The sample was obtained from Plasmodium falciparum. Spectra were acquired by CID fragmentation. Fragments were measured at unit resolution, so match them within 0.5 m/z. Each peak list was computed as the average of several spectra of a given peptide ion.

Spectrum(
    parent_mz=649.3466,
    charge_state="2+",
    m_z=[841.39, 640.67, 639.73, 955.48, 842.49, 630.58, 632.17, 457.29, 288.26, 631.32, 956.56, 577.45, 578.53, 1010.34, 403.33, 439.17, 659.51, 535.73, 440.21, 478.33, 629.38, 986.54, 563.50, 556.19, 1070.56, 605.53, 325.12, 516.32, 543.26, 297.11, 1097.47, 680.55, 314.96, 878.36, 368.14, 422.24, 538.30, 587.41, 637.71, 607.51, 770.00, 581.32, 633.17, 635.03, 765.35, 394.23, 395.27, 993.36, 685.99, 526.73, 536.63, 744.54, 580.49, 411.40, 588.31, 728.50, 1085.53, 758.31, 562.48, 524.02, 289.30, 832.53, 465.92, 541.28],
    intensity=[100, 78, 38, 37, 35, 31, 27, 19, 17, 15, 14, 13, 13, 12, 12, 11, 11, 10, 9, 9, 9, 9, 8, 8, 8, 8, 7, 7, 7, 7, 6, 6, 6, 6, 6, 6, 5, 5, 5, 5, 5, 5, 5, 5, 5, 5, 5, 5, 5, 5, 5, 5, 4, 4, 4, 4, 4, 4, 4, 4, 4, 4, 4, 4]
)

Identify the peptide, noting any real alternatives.
AASLNPNNLDIR (confidence 0.99)

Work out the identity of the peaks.
y7 = 841.39, precursor-H2O 2+ = 640.67, y8 = 955.48, y7 M+1 = 842.49, y5 = 630.58, b5 = 457.29, y2 = 288.26, y8 M+1 = 956.56, b10 = 1010.34, y3 = 403.33, b5-H2O = 439.17, y8 2+ = 478.33, b4-H2O = 325.12, y4 = 516.32, b8-NH3 = 765.35, y6 = 744.54

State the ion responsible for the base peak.
The peak at m/z 841.39 comes from y7, that is, the last 7 residues (PNNLDIR), charge 1+.

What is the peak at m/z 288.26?
The ion y2 accounts for m/z 288.26: the last 2 residues (IR), charge 1+.